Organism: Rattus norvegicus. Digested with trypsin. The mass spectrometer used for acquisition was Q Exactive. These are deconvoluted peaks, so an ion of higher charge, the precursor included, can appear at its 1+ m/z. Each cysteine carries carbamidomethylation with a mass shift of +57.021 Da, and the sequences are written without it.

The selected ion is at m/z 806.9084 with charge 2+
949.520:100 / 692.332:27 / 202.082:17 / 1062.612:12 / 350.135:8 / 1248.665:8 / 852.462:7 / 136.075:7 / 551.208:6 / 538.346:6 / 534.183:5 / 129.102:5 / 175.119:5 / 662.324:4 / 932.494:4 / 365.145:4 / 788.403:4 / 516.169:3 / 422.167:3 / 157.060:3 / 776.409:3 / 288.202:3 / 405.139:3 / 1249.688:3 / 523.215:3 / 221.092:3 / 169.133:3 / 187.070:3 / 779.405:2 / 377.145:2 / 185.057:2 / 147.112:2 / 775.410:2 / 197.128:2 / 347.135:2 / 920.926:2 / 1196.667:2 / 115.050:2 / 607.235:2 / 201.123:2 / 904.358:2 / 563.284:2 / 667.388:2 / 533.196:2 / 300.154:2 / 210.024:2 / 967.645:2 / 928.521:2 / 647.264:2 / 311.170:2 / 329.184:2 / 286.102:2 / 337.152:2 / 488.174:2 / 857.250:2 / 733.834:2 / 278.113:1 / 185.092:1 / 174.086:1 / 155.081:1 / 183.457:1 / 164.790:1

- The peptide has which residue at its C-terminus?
  Arginine [R].

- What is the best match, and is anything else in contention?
  SNYGEIPGQEHLLR - 99%

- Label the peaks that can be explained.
  y1 +R 175.119; y2 +L 288.202; y4 +HL 538.346; y5 +E 667.388; y7 +GQ 852.462; y8 +P 949.520; y9 +I 1062.612; y11 +GE 1248.665; b2 +SN 202.082; b3 +Y 365.145; b4 +G 422.167; b5 +E 551.208; y8-NH3 932.494; b2-NH3 185.057; b3-H2O 347.135; b4-NH3 405.139; b5-H2O 533.196; b5-NH3 534.183; b6-NH3 647.264; a2 174.086; a3 337.152; a5 523.215; internal PG 155.081; internal GE 187.070; internal YG 221.092; internal NY 278.113; internal GEI 300.154; internal YGE 350.135; internal PGQEHL 662.324; immonium Y 136.075